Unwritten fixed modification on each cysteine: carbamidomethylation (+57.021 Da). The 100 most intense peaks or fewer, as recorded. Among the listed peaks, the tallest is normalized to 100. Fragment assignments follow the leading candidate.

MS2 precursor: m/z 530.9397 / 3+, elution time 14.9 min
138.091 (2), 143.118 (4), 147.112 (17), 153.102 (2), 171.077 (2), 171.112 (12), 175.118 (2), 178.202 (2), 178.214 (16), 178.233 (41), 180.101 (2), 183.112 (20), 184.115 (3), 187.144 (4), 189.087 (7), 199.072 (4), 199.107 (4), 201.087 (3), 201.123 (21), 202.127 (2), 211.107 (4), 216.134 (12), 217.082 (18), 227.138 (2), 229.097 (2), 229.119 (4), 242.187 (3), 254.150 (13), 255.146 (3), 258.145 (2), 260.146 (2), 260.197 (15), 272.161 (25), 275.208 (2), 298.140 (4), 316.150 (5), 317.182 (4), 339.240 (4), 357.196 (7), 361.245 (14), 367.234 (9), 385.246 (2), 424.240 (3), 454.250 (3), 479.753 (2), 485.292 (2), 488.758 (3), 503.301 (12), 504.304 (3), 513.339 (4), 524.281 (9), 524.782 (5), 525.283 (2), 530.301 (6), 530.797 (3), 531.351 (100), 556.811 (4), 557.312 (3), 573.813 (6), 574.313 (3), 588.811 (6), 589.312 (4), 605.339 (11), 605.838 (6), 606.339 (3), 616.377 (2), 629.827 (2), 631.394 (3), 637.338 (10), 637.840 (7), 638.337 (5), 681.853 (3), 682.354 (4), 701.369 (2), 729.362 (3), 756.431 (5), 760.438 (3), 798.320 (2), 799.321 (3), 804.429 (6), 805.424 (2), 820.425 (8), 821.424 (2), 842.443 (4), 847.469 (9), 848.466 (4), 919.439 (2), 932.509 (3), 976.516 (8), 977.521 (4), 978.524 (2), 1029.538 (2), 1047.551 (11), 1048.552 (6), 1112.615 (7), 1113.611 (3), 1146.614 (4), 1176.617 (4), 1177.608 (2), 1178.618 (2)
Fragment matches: 201.123 -> a2 | 147.112 -> y1 | 503.301 -> y4 | 1047.551 -> y9 | 847.469 -> y7 | 524.281 -> y9^2+ | 976.516 -> y8 | 357.196 -> int. KPM | 1048.552 -> y9 M+1 | 573.813 -> y10^2+ | 316.150 -> b3 | 524.782 -> y9^2+ M+1 | 298.140 -> b3-H2O | 211.107 -> b2-H2O | 848.466 -> y7 M+1 | 977.521 -> y8 M+1 | 229.119 -> b2 | 1146.614 -> y10 | 682.354 -> y12^2+ M+1 | 574.313 -> y10^2+ M+1 | 424.240 -> y7^2+ | 760.438 -> y6 | 681.853 -> y12^2+ | 488.758 -> y8^2+ | 631.394 -> y5 | 504.304 -> y4 M+1 | 479.753 -> y8-H2O^2+ | 1029.538 -> y9-H2O | 275.208 -> y2 | 978.524 -> y8 M+2 | 629.827 -> y11-NH3^2+ | 525.283 -> y9^2+ M+2 | 485.292 -> y4-H2O | 202.127 -> a2 M+1
Candidate sequences:
1. EVSEVAESEKPMKK, probability 99%
Mods: none
Elemental formula: C67H115N17O25S
Precursor mass error: +0.1 ppm
Intensity explained: 27%
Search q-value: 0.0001

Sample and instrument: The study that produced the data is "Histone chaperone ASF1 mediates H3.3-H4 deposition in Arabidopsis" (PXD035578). The analysed material came from Arabidopsis thaliana. Recorded for this sample: strain: Col-0; method: IP-MS, 140 min gradient, Orbitrap. The digest was prepared with trypsin. Fragmentation: HCD.